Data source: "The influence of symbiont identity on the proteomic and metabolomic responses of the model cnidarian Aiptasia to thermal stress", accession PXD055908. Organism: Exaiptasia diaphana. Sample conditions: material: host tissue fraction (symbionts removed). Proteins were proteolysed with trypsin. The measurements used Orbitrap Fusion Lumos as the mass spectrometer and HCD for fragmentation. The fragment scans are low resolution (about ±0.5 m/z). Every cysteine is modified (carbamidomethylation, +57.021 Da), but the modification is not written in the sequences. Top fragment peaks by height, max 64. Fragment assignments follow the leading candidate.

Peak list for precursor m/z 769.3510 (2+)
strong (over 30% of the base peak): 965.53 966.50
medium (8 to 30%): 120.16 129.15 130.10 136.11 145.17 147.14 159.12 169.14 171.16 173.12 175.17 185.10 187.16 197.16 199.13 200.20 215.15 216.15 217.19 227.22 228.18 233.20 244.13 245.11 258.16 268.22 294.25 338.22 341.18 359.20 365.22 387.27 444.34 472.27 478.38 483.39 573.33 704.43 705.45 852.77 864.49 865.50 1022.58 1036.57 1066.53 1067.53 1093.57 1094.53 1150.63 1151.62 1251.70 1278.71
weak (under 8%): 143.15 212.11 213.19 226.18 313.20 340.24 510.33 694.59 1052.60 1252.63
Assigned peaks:
175.17 → y1
338.22 → y2
965.53 → y7
483.39 → y7^2+
1066.53 → y8
245.11 → b2
359.20 → b3
472.27 → b4
573.33 → b5
341.18 → b3-H2O
217.19 → a2
444.34 → a4
136.11 → Y immonium
966.50 → y7 isotope
1067.53 → y8 isotope
Interpretation: DENLTPCQIEYR
Confidence: 0.99
Competing matches: none
Modified residues: only the fixed ones; Monoisotopic mass: 1536.6879 Da; Precursor mass error: -0.3 ppm; Intensity explained: 36%; Cleavages seen: 6 of 11; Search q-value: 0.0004; Protein's organism: Exaiptasia diaphana